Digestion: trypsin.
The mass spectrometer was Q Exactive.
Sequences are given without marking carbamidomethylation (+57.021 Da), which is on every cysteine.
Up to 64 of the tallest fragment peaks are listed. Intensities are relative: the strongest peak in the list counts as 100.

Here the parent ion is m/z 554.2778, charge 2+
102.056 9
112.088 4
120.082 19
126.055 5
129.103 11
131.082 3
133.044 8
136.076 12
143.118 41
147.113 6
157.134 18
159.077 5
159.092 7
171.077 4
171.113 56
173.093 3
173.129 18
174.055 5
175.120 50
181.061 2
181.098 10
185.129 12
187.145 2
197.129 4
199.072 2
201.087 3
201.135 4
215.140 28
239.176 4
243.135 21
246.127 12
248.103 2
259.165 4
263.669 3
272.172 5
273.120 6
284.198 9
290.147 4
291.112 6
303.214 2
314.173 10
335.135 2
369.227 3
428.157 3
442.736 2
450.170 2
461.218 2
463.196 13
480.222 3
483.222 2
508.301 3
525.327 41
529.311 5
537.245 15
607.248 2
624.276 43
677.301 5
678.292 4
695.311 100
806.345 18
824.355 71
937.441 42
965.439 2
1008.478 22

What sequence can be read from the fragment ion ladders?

For the precursor at m/z 554.2778 in charge state 2+, the neutral mass is 1106.541 Da.

y-ion series, C-terminus onward, starting at 19.018 (water plus a proton):
y1 175.120: +156.102 = R
y2 290.147: +115.027 = D
y3 480.222: +190.075 = W(+3.99)
y4 537.245: +57.023 = G
y5 624.276: +87.031 = S
y6 695.311: +71.035 = A
y7 824.355: +129.044 = E
y8 937.441: +113.086 = L/I
y9 1008.478: +71.037 = A
What remains between the final y ion and the whole peptide (MH+)? 99.07 = V

The b series goes from the N-terminus, and its starting value is a proton (1.007):
b2 171.113: +170.106 = a gap that fits A + V, or G + L/I (order open)
b3 284.198: +113.085 = L/I

Record: peptide VALEASGW[+3.9949]DR, matched; mass 1106.536 Da, calculated. The steps do not tell L from I, so the letters chosen there are not shown by the ladders.

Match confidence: 0.90
Fragment matches: 175.120 y1, 290.147 y2, 480.222 y3, 537.245 y4, 624.276 y5, 695.311 y6, 824.355 y7, 937.441 y8, 1008.478 y9, 171.113 b2, 284.198 b3, 273.120 y2-NH3, 463.196 y3-NH3, 607.248 y5-NH3, 677.301 y6-H2O, 678.292 y6-NH3, 806.345 y7-H2O, 143.118 a2, 131.082 int. AS-CO, 157.134 int. AL-CO, 159.077 int. AS, 173.093 int. EA-CO, 185.129 int. AL, 201.087 int. EA, 215.140 int. LE-CO, 243.135 int. LE, 248.103 int. GW[+3.9949], 314.173 int. ALE, 335.135 int. SGW[+3.9949], 102.056 E immonium, 112.088 R-NH3 immonium, 159.092 W immonium